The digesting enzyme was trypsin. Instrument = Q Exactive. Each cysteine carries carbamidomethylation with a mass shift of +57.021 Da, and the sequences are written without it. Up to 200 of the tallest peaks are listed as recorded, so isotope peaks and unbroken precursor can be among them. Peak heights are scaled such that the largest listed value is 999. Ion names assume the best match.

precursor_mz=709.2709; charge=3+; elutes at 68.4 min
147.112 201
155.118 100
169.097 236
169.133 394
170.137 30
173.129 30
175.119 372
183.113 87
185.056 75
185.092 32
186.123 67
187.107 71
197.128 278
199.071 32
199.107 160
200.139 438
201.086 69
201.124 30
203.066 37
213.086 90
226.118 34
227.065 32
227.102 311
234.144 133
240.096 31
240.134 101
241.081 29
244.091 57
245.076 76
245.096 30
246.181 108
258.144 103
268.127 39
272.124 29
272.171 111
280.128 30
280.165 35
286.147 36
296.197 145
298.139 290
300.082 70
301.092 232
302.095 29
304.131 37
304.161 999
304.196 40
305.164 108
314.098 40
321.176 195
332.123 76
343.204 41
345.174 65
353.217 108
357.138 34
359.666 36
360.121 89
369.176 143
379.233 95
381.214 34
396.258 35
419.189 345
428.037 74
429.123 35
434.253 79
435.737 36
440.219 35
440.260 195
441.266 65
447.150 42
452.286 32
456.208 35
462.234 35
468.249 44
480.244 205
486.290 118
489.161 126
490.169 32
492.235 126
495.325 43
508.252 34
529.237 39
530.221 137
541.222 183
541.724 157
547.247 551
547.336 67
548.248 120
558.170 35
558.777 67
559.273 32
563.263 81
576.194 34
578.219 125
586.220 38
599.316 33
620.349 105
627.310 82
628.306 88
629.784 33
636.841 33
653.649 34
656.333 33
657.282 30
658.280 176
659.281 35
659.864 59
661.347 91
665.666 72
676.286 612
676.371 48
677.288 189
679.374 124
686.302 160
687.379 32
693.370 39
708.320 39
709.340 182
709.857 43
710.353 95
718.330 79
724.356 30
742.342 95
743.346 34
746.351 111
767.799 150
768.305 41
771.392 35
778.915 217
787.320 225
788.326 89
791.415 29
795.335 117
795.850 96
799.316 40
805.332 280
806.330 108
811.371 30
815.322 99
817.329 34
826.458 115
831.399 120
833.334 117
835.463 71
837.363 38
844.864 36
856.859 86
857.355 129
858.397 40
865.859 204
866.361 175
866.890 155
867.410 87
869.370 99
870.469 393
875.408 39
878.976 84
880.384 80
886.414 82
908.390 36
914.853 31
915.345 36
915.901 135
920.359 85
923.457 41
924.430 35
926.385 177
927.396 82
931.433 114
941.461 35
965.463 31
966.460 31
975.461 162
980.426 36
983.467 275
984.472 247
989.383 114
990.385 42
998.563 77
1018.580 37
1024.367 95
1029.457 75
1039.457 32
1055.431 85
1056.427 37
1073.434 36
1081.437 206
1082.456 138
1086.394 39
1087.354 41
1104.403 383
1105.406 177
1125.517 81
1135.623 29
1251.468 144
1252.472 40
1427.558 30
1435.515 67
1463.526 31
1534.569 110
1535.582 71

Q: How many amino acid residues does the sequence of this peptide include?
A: Residues: 17.

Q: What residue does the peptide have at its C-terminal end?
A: Arginine [R].

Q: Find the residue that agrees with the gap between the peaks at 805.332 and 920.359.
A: That is a gap of 115.027, so it matches aspartate (D) (residue mass 115.027).

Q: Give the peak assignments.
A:
  175.119 y1 +R
  304.161 y2 +E
  419.189 y3 +D
  547.247 y4 +Q
  676.286 y5 +E
  805.332 y6 +E
  920.359 y7 +D
  1087.354 y8 +S[Phospho]
  200.139 b2 +AK
  396.258 b4 +PV
  495.325 b5 +V
  924.430 b8 +S[Phospho]DF
  1039.457 b9 +D
  286.147 y2-H2O
  529.237 y4-H2O
  530.221 y4-NH3
  658.280 y5-H2O
  787.320 y6-H2O
  989.383 y8-H3PO4
  1104.403 y9-H3PO4
  1251.468 y10-H3PO4
  914.853 y15-H3PO4²⁺
  183.113 b2-NH3
  280.165 b3-NH3
  379.233 b4-NH3
  679.374 b7-H3PO4
  296.197 int(PVV)
  578.219 int(PVVS[Phospho]D)
  305.164 y2 13C
  548.248 y4 13C
  659.281 y5-H2O 13C
  677.288 y5 13C
  788.326 y6-H2O 13C
  806.330 y6 13C
  990.385 y8-H3PO4 13C
  1105.406 y9-H3PO4 13C
  1252.472 y10-H3PO4 13C

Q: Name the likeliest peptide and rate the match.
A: AKPVVS[Phospho]DFDS[Phospho]DEEQDER
Confidence in the match: 99%

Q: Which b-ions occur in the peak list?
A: b2, b4, b5, b8 and b9.

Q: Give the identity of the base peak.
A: Ion: y2. m/z: 304.161. Corresponds to the last 2 residues (ER), charge 1+.

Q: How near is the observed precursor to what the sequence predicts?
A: The calculated m/z is 709.2715, so the error is -0.8 ppm.

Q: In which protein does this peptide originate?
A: SWI/SNF related, matrix associated, actin dependent regulator of chromatin, subfamily a, member 2 (SMARCA2, F7DUE0, Macaca mulatta), residues 1559 to 1575.